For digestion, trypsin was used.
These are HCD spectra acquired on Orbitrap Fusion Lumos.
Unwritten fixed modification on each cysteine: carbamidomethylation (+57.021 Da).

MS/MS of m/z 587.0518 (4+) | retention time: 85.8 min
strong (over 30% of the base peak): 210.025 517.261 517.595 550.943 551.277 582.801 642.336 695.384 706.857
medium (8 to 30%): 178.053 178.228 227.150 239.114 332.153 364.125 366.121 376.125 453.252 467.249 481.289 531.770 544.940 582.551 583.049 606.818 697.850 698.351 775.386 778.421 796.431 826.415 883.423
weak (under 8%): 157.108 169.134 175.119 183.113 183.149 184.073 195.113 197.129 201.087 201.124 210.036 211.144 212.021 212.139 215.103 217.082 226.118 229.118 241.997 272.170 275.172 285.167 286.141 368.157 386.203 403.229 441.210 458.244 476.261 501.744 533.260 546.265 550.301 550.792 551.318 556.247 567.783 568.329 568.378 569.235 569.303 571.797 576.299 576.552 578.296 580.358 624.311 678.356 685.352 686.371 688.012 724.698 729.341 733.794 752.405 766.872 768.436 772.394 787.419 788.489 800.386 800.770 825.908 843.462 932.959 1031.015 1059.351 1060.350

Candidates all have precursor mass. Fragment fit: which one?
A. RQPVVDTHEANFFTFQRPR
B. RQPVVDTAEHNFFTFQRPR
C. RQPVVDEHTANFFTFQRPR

Answer: A

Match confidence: 99%
Peaks accounted for: {"157.108": "y1-18", "169.134": "internal PV-28", "175.119": "y1", "197.129": "internal PV", "201.087": "internal EA", "215.103": "internal VD", "217.082": "internal DT", "226.118": "internal QP", "239.114": "internal TH", "272.170": "y2", "285.167": "b2", "368.157": "internal THE", "458.244": "b8-18(2+)", "467.249": "b8(2+)", "476.261": "y7(2+)", "481.289": "b4", "517.261": "y12(3+)", "517.595": "y12(3+) M+1", "531.770": "b9(2+)", "550.943": "y13(3+)", "551.277": "y13(3+) M+1", "580.358": "b5", "582.551": "p-18(4+)", "582.801": "p-17(4+)", "583.049": "p-17(4+) M+1", "606.818": "y9(2+)", "624.311": "b11(2+)", "642.336": "y10(2+)", "678.356": "b6-17", "686.371": "y5-17", "695.384": "b6", "697.850": "b12(2+)", "698.351": "y11-17(2+)", "706.857": "y11(2+)", "766.872": "y12-17(2+)", "768.436": "a7", "775.386": "y12(2+)", "778.421": "b7-18", "787.419": "y6-17", "796.431": "b7", "825.908": "y13(2+)", "826.415": "y13(2+) M+1", "883.423": "y14(2+)", "932.959": "y15(2+)", "1031.015": "y17(2+)"}